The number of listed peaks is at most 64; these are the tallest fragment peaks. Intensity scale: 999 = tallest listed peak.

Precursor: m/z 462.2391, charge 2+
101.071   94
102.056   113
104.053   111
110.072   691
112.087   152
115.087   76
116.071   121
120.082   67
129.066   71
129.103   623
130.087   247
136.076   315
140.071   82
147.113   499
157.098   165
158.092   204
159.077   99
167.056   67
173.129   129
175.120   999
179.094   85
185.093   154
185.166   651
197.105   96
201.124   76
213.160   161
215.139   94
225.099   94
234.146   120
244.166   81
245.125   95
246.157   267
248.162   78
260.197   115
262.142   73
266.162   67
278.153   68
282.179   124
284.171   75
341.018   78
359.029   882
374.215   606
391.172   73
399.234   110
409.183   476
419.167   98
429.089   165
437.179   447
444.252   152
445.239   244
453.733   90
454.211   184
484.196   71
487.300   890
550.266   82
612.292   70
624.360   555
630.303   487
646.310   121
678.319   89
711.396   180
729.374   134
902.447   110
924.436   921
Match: (pyro)-QTSHLQAR [99%]
Formula: C38H62N14O13; Precursor mass error: +1.7 ppm; Explained intensity: 41%; Bonds covered: 6 of 7; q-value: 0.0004; Protein match: Deoxynucleotidyltransferase terminal-interacting protein 2 (DNTTIP2, Q5QJE6); Position in protein: 243-250; Organism: Homo sapiens; Neutral mass: 922.464 Da; Order taken from the database: Q1-T2
Annotated peaks: 101.07 [immonium Q] | 110.07 [immonium H] | 112.09 [immonium R-NH3] | 158.09 [y1-NH3] | 175.12 [y1] | 185.09 [a2] | 246.16 [y2] | 374.22 [y3] | 409.18 [a4] | 419.17 [b4-H2O] | 437.18 [b4] | 453.73 [prec-NH3++] | 487.30 [y4] | 550.27 [b5] | 624.36 [y5] | 678.32 [b6] | 711.40 [y6]

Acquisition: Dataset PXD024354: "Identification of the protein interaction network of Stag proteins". Organism: Homo sapiens. The sample: strain: HCT116 RAD21-mAID-mClover OsTIR1; material: chromatin-bound protein immunoprecipitate. Peptides were generated by digestion with trypsin. Which instrument? Q Exactive. Note that fragments of known charge are reported as if singly charged.